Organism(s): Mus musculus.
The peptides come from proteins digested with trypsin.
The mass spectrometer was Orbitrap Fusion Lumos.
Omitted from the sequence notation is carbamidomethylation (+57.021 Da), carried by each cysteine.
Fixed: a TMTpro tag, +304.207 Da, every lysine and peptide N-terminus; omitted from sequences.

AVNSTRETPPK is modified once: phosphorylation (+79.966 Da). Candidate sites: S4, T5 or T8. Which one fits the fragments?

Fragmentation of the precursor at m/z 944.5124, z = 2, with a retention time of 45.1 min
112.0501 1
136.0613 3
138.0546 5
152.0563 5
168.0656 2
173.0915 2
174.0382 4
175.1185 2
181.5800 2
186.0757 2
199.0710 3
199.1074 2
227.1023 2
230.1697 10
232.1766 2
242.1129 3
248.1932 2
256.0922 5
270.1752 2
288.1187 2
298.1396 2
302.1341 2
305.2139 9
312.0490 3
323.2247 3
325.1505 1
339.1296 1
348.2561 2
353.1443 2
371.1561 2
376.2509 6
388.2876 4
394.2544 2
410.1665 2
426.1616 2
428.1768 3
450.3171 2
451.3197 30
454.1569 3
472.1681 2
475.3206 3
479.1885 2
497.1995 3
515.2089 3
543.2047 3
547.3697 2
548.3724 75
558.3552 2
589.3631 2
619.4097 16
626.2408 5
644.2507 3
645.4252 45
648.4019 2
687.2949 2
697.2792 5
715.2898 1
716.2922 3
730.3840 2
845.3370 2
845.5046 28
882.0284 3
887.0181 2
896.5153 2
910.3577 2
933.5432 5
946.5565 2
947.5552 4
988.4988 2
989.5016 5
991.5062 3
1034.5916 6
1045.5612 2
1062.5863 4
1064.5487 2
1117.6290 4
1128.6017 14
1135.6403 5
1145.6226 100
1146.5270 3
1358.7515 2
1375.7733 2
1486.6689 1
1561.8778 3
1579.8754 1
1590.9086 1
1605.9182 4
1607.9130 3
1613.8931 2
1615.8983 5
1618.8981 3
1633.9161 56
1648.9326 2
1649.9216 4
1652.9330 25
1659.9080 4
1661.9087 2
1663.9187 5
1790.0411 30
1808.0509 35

On the basis of b6 at 933.5432 and b7 at 1062.5863, the site that fits is T8, not T5. The signal assigned to b6 at 933.5432 and b7 at 1062.5863 is compatible with T8 and not with S4. T8 is the site: AVNSTRET(ph)PPK.

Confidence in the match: firm, 99%
Interpreted peaks: 1145.6226 = b8-H3PO4; 548.3724 = y2; 645.4252 = y3; 451.3197 = y1; 305.2139 = whole tag; 376.2509 = b1; 1034.5916 = a7; 933.5432 = b6; 1062.5863 = b7; 475.3206 = b2; 348.2561 = a1; 589.3631 = b3; 1045.5612 = b7-NH3